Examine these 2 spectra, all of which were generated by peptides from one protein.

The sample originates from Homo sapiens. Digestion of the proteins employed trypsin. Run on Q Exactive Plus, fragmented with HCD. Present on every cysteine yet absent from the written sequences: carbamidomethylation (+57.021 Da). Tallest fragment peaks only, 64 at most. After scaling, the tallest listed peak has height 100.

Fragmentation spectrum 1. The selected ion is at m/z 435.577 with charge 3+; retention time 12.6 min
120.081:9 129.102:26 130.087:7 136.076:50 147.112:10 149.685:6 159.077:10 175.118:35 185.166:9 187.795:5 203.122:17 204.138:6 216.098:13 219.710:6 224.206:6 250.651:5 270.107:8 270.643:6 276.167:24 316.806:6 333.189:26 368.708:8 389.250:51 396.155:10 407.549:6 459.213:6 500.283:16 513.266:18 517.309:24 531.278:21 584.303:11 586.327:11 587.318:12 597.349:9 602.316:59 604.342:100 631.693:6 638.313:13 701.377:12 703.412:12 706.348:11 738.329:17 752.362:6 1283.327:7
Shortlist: {"KLSSN[+0.9840]AVSQITR": "98%"}
Peak identities: 175.12: y1, 216.10: int(SQ), 276.17: y2, 389.25: y3, 500.28: y4-NH3, 513.27: b5-H2O, 517.31: y4, 531.28: b5, 584.30: b6-H2O, 586.33: y5-H2O, 587.32: y5-NH3, 602.32: b6, 604.34: y5, 701.38: b7, 703.41: y6

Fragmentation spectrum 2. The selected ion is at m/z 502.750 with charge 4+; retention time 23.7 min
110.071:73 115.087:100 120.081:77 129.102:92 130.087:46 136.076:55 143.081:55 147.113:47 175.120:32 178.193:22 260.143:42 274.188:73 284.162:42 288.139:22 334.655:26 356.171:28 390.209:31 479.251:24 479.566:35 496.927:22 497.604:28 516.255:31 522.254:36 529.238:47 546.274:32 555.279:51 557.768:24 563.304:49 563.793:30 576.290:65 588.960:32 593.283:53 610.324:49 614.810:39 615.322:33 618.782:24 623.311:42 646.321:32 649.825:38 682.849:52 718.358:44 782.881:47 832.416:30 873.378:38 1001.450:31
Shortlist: {"AATTVEHLAIQCHWSQR": "99%"}
Peak identities: 110.07: Imm-H, 115.09: a2, 143.08: b2, 175.12: y1, 390.21: y3, 522.25: y12+++, 555.28: y13+++, 557.77: y8++, 576.29: y4, 588.96: y14+++, 593.28: y9++, 646.32: y16+++, 649.83: y10++, 718.36: y11++, 782.88: y12++, 832.42: y13++, 873.38: y6, 1001.45: y7

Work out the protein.
ATP-dependent RNA helicase DDX50 (DDX50, Q9BQ39).

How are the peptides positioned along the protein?
AATTVEHLAIQCHWSQR (358-374), KLSSNAVSQITR (611-622).

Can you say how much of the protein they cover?
Sequence coverage: 29/737 residues, 4%.